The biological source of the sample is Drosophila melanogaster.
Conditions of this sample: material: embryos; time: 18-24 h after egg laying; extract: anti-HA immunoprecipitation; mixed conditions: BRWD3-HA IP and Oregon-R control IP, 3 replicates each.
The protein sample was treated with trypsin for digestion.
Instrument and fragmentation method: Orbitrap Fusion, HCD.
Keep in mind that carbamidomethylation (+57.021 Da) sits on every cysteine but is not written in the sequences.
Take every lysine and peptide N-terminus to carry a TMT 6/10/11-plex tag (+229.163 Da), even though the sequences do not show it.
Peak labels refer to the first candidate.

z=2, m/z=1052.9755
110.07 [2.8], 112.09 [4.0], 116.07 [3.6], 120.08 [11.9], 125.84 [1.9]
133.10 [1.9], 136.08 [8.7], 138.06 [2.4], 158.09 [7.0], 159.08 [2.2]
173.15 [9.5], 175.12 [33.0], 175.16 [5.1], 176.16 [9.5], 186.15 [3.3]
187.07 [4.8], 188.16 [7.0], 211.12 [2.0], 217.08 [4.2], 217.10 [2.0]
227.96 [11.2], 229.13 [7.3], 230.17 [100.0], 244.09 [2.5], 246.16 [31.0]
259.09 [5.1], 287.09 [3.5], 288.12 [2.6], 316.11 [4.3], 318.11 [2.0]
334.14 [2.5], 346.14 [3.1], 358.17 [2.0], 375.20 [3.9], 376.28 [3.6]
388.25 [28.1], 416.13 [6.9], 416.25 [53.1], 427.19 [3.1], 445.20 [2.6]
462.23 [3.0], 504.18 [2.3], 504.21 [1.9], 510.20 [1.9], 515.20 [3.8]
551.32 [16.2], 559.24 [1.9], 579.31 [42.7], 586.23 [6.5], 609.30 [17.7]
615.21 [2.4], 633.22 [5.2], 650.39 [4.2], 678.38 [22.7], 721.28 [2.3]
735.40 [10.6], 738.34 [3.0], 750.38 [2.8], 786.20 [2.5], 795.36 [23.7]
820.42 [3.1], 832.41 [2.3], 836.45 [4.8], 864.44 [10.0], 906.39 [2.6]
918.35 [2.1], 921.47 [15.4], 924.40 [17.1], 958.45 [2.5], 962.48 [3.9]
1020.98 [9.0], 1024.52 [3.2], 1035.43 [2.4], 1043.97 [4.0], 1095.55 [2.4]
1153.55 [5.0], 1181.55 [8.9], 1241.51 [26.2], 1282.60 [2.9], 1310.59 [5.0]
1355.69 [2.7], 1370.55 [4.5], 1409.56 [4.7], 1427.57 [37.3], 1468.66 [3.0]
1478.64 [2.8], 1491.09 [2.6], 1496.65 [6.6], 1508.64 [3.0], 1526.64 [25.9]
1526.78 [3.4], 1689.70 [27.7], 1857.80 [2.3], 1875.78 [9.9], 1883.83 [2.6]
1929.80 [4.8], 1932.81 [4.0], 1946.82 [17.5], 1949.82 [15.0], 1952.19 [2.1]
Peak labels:
175.12 y1 +R
246.16 y2 +A
375.20 y3 +E
462.23 y4 +S
609.30 y5 +F
738.34 y6 +E
795.36 y7 +G
924.40 y8 +E
1241.51 y11 +GME
1370.55 y12 +E
1427.57 y13 +G
1526.64 y14 +V
1689.70 y15 +Y
416.25 b1 +W
579.31 b2 +Y
678.38 b3 +V
735.40 b4 +G
864.44 b5 +E
921.47 b6 +G
1181.55 b8 +ME
1310.59 b9 +E
1496.65 b11 +GE
158.09 y1-NH3
229.13 y2-NH3
358.17 y3-NH3
445.20 y4-NH3
906.39 y8-H2O
1035.43 y9-H2O
1409.56 y13-H2O
1508.64 y14-H2O
1478.64 b11-H2O
388.25 a1
551.32 a2
650.39 a3
836.45 a5
1153.55 a8
1282.60 a9
1468.66 a11
1043.97 p-H2O++
159.08 int GE-CO
187.07 int GE
217.08 int SE
244.09 int GEG
259.09 int EE
288.12 int SEA
316.11 int EEG
318.11 int EGM
334.14 int GEF
112.09 immonium R-NH3
120.08 immonium F
136.08 immonium Y
230.17 cleaved tag
Sequence: WYVGEGMEEGEFSEAR, probability 99%
PTMs: only the fixed ones; Explained intensity: 76%; Bonds covered: 14 of 15; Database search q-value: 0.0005; Neutral mass: 2103.936 Da; Cleavage: one end was not made by the enzyme